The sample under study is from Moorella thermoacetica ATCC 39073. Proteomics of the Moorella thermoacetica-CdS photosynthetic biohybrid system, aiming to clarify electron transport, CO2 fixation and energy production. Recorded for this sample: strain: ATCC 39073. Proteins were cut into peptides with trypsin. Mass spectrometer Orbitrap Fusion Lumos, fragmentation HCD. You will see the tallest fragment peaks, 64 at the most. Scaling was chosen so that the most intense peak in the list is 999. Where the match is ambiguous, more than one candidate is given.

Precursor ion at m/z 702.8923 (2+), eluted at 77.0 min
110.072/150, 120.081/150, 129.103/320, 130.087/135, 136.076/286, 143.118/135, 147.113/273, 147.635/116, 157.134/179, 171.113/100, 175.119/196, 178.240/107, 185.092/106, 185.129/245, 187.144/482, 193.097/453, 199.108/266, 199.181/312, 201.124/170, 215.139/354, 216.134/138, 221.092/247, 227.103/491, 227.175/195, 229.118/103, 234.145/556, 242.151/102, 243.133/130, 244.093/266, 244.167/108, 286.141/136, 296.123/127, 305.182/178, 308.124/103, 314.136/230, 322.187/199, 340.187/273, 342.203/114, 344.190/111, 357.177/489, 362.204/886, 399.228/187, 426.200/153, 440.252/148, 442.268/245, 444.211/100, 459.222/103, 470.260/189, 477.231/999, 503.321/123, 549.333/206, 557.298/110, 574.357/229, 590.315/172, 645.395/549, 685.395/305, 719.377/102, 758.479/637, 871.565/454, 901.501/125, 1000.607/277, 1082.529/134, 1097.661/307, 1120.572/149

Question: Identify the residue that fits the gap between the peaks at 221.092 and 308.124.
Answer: The spacing comes out at 87.032. That corresponds to serine (S), residue mass 87.032.

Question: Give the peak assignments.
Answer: y1 = 147.113; y5 = 503.321; y6 = 574.357; y7 = 645.395; y8 = 758.479; y9 = 871.565; y10 = 1000.607; y11 = 1097.661; y11++ = 549.333; b2 = 221.092; b3 = 308.124; y1-H2O = 129.103; y1-NH3 = 130.087; a2 = 193.097; internal SPE-H2O = 296.123; internal SPE = 314.136; internal PEI = 340.187; immonium Y = 136.076

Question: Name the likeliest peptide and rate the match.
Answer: GYSPEIIAAATAIK 0.99

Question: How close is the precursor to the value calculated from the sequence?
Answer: Theoretical m/z 702.8903; mass error +2.9 ppm.